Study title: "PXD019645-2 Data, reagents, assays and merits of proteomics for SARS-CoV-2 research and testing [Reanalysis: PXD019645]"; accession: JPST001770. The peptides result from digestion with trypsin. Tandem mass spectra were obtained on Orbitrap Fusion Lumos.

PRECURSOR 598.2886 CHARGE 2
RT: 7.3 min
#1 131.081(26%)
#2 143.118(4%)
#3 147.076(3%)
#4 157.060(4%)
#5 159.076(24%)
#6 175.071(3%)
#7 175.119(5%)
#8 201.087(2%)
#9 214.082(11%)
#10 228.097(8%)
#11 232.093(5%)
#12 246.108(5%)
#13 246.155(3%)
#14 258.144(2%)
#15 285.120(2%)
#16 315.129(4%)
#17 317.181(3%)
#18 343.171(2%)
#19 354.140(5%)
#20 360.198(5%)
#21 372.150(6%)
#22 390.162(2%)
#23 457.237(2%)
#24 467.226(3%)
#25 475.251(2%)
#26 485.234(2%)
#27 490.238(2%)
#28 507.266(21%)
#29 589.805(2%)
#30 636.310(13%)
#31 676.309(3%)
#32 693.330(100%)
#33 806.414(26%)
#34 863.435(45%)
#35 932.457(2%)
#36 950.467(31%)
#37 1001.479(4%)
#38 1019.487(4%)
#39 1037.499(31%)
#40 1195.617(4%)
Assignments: {"175.12": "y1", "246.16": "y2", "360.20": "y3", "507.27": "y4", "636.31": "y5", "693.33": "y6", "806.41": "y7", "863.44": "y8", "950.47": "y9", "1037.50": "y10", "159.08": "b2", "246.11": "b3", "390.16": "b5", "343.17": "y3-NH3", "490.24": "y4-NH3", "676.31": "y6-NH3", "932.46": "y9-H2O", "467.23": "y9-NH3²⁺", "1019.49": "y10-H2O", "228.10": "b3-H2O", "315.13": "b4-H2O", "372.15": "b5-H2O", "485.23": "b6-H2O", "131.08": "a2", "147.08": "SS-CO internal", "157.06": "SS-H2O internal", "175.07": "SS internal", "214.08": "SSG-H2O internal", "232.09": "SSG internal", "258.14": "SGL internal"}
Ranked matches:
1. SASSGLGEFNAR, probability 0.99
PTMs: none
Molecular formula: C49H78N16O19
Calculated monoisotopic mass: 1194.5629 Da
Precursor mass error: -0.2 ppm
Measured neutral mass: 1194.563 Da
Order not shown by the fragments: S1-A2